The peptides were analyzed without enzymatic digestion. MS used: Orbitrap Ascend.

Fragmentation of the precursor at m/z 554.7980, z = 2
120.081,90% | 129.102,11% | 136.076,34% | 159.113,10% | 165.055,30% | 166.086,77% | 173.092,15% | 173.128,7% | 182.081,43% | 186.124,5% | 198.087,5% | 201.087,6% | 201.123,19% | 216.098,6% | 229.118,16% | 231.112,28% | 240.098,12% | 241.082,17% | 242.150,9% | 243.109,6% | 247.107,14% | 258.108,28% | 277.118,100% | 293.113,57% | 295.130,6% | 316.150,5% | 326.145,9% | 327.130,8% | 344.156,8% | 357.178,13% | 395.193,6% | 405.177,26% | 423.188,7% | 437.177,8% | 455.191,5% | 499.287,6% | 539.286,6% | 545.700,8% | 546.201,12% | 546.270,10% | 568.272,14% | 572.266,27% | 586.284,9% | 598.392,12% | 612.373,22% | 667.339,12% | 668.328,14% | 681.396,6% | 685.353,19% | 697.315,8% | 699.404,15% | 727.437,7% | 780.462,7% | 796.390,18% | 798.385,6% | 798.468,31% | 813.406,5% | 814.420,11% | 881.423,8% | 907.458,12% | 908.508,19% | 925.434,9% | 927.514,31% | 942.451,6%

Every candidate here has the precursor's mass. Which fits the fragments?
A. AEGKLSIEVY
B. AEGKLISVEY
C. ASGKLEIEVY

Pick B, AEGKLISVEY. Matched ions (b and y): 7 for A, 9 for B and 4 for C.

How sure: confident, 99%
Fragment annotation:
293.113: y2-H2O+
182.081: y1+
136.076: immonium Y
927.514: b9+
798.468: b8+
258.108: b3+
612.373: b6+
908.508: y8+
173.092: a2+
699.404: b7+
240.098: b3-H2O+
780.462: b8-H2O+
499.287: b5+
681.396: b7-H2O+
201.087: b2+
316.150: internal SVE